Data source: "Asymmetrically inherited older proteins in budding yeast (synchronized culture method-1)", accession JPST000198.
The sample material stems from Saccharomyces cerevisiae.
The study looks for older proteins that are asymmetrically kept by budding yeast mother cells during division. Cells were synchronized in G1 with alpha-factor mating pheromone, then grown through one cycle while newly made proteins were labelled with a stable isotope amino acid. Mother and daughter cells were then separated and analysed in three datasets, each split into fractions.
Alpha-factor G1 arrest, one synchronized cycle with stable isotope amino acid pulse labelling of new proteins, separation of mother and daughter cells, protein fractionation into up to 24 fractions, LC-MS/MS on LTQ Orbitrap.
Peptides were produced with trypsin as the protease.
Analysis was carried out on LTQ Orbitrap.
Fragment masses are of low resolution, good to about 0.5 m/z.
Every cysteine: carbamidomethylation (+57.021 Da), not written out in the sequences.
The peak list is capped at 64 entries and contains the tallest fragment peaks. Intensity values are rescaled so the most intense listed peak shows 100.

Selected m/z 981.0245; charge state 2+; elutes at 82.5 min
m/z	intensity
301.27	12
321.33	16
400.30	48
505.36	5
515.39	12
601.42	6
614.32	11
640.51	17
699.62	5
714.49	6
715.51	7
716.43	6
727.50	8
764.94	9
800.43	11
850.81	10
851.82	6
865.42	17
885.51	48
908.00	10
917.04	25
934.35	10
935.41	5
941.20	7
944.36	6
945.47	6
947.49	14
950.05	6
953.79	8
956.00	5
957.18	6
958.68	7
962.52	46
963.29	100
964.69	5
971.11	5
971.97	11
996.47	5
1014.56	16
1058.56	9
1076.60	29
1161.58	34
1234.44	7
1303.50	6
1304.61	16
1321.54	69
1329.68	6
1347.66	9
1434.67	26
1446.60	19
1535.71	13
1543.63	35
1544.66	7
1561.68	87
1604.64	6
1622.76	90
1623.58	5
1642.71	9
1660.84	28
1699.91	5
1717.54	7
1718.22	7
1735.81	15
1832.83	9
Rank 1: KPLSTICFEGTIVDVGPK (very strong, 99%)
Chemical formula: C88H145N21O27S | Monoisotopic mass: 1960.0339 Da | Cleavages seen: 14 of 17 | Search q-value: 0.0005 | Source protein: Protein ZPS1 (ZPS1, Q12512)
Annotation: y(3)+ at 301.27; y(4)+ at 400.30; y(5)+ at 515.39; y(6)+ at 614.32; y(7)+ at 727.50; y(9)+ at 885.51; y(10)+ at 1014.56; y(11)+ at 1161.58; y(12)+ at 1321.54; y(13)+ at 1434.67; y(14)+ at 1535.71; y(15)+ at 1622.76; y(16)+ at 1735.81; y(17)+ at 1832.83; y(17)++ at 917.04; b(6)+ at 640.51; b(7)+ at 800.43; b(8)+ at 947.49; b(9)+ at 1076.60; b(11)+ at 1234.44; b(12)+ at 1347.66; b(13)+ at 1446.60; b(14)+ at 1561.68; b(15)+ at 1660.84; y(10)-H2O+ at 996.47; y(12)-H2O+ at 1303.50; y(12)-NH3+ at 1304.61; y(15)-H2O+ at 1604.64; b(3)-H2O+ at 321.33; b(9)-H2O+ at 1058.56; b(12)-H2O+ at 1329.68; b(14)-H2O+ at 1543.63; b(15)-H2O+ at 1642.71; b(16)-H2O+ at 1699.91; b(17)++ or y(17)-H2O++ at 908.00; precursor-H2O++ at 971.97; y(15)+ iso1 at 1623.58